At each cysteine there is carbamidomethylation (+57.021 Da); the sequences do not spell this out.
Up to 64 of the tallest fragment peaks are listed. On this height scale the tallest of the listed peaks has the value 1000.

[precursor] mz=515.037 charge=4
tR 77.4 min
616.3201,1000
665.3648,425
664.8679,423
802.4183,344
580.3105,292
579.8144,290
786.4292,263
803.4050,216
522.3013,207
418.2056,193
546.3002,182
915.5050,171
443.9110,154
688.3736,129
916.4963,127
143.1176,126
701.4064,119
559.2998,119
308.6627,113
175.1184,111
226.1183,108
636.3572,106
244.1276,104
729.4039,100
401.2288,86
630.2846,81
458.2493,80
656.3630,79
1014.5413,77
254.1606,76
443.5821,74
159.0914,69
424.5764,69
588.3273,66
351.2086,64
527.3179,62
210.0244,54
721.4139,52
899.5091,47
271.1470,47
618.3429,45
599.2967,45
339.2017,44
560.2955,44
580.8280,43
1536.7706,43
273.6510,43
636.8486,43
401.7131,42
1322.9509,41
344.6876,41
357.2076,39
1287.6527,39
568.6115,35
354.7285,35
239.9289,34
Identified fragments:
| m/z | ion |
|---|---|
| 175.12 | y(1)+ +R |
| 418.21 | y(3)+ +NE |
| 546.30 | y(4)+ +K |
| 273.65 | y(4)++ |
| 688.37 | y(6)+ +AA |
| 344.69 | y(6)++ |
| 802.42 | y(7)+ +N |
| 401.71 | y(7)++ |
| 915.51 | y(8)+ +I |
| 458.25 | y(8)++ |
| 522.30 | y(9)++ +K |
| 579.81 | y(10)++ +D |
| 636.36 | y(11)++ +L |
| 424.58 | y(11)+++ |
| 664.87 | y(12)++ +G |
| 443.58 | y(12)+++ |
| 721.41 | y(13)++ +L |
| 254.16 | b(2)+ +RP |
| 401.23 | b(3)+ +F |
| 559.30 | b(5)+ +TG |
| 616.32 | b(6)+ +G |
| 308.66 | b(6)++ |
| 729.40 | b(7)+ +L |
| 786.43 | b(8)+ +G |
| 899.51 | b(9)+ +L |
| 1014.54 | b(10)+ +D |
| 656.36 | y(12)-NH3++ |
| 271.15 | b(5)-H2O++ |
| 599.30 | b(6)-NH3+ |
| 588.33 | a(6)+ |
| 701.41 | a(7)+ |
| 244.13 | internal DK |
| 580.31 | y(10)++ 13C |
| 665.36 | y(12)++ 13C |
Assignment: RPFTGGLGLDKINAAKNER
Posterior probability: 99%
PTMs: none
Elemental formula: C89H149N29O27
Calculated mass: 2056.1178 Da
Intensity explained: 78%
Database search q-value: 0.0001
Precursor neutral mass: 2056.119 Da

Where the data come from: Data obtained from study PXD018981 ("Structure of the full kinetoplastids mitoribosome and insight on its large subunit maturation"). The study covers Leishmania tarentolae and Trypanosoma cruzi cruzi. Cryo-EM study of mitoribosomes purified from the kinetoplastid parasites Leishmania tarentolae and Trypanosoma cruzi. Proteomics of the purified mitoribosome samples identifies their protein composition. The two species are analysed separately, without a treatment comparison. Digestion was done with trypsin. The mass spectrometer used for acquisition was Q Exactive.